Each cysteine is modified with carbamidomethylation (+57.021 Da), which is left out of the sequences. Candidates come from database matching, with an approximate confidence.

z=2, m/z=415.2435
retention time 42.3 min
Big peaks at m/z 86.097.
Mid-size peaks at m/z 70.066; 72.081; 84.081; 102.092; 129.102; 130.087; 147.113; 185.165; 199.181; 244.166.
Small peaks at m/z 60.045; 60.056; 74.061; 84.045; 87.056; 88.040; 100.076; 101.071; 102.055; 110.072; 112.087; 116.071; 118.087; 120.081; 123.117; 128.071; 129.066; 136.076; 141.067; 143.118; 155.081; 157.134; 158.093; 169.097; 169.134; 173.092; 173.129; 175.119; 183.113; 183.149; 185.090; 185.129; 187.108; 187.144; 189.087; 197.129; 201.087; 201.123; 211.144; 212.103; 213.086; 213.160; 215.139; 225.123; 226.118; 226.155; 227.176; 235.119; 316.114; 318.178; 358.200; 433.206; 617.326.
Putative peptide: LVALDGNK
P(correct): 95%
Modified residues: none
Chemical formula: C36H64N10O12
Theoretical neutral mass: 828.4705 Da
Explained intensity: 42%
Bond coverage: 4 of 7
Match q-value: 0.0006
From protein: C2 domain-containing protein (esyt-2, A0A679L8R0)
Position in protein: 719-726
Measured neutral mass: 828.472 Da
Residues whose order the peaks leave open: L1-V2, A3-L4, G6-N7
Peak assignments: 86.097 -> L/I immonium; 72.081 -> V immonium; 129.102 -> y1-18; 185.165 -> a2; 147.113 -> y1; 84.081 -> K-17 immonium; 130.087 -> y1-17; 617.326 -> y6; 213.160 -> b2; 88.040 -> D immonium; 318.178 -> y3; 433.206 -> y4; 87.056 -> N immonium

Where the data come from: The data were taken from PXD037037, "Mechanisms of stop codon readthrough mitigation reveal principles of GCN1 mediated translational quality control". The study covers Caenorhabditis elegans and Homo sapiens. The sample was digested using trypsin. Fragmentation was carried out by HCD, with Q Exactive HF as the instrument.